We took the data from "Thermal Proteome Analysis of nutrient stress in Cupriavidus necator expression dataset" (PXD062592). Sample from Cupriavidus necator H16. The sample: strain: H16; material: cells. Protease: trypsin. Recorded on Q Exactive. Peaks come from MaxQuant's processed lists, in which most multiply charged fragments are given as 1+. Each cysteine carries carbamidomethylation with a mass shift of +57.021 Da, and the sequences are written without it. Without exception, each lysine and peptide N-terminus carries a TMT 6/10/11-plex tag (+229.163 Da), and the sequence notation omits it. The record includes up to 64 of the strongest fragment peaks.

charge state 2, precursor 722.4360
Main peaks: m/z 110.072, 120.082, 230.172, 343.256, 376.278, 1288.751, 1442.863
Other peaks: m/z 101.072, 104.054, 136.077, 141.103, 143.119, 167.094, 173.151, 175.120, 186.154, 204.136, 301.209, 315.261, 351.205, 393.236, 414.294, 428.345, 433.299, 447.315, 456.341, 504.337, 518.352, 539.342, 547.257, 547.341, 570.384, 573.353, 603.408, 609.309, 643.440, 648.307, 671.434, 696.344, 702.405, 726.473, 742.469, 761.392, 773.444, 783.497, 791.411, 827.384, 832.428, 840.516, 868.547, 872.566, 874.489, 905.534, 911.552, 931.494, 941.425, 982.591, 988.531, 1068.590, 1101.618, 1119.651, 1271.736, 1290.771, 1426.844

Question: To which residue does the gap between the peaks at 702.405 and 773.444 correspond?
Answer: gap=71.039; residue=alanine (A); residue mass=71.037

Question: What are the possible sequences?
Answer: LLNTAYYK 0.99

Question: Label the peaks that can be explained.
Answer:
  136.077 immonium Y
  230.172 tag ion
  315.261 a1
  343.256 b1
  376.278 y1
  428.345 a2
  456.341 b2
  539.342 y2
  570.384 b3
  643.440 a4
  671.434 b4
  702.405 y3
  742.469 b5
  773.444 y4
  874.489 y5
  905.534 b6
  988.531 y6
  1068.590 b7
  1101.618 y7